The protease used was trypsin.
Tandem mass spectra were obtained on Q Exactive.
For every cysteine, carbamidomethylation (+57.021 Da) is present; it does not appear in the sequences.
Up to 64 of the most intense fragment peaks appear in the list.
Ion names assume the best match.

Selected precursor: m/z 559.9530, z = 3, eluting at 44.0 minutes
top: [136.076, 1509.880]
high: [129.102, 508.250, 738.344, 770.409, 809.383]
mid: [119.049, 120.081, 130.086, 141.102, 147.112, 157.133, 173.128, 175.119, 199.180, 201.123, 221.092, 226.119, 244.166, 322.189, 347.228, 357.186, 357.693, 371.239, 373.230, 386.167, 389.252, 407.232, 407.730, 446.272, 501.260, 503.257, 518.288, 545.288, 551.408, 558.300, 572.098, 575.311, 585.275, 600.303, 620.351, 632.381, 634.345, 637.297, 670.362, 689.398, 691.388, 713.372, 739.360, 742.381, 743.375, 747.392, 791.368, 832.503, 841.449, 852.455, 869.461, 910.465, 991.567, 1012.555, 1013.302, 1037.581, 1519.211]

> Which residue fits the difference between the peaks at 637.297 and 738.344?
Between the peaks lies a gap of 101.047, matching threonine (T), for which the residue mass is 101.048.

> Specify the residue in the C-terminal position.
It is arginine (R).

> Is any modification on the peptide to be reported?
No, none.

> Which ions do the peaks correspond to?
m/z 120.081: Imm-F
m/z 175.119: y1+
m/z 226.119: y3++
m/z 322.189: y2+
m/z 508.250: y4+
m/z 600.303: b5+
m/z 637.297: y5+
m/z 713.372: b6+
m/z 738.344: y6+
m/z 743.375: b14-H2O++
m/z 770.409: b7+
m/z 791.368: y7-H2O+
m/z 809.383: y7+
m/z 852.455: b8-NH3+
m/z 869.461: b8+

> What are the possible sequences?
KNDIEIGVATEGEFR (confidence 0.99)

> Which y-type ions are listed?
y1, y2, y3, y4, y5, y6 and y7.

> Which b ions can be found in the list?
b5, b6, b7 and b8.

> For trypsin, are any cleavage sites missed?
Total missed: 1 (after K1).

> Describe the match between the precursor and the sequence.
The calculated m/z is 559.9529, so the error is +0.1 ppm.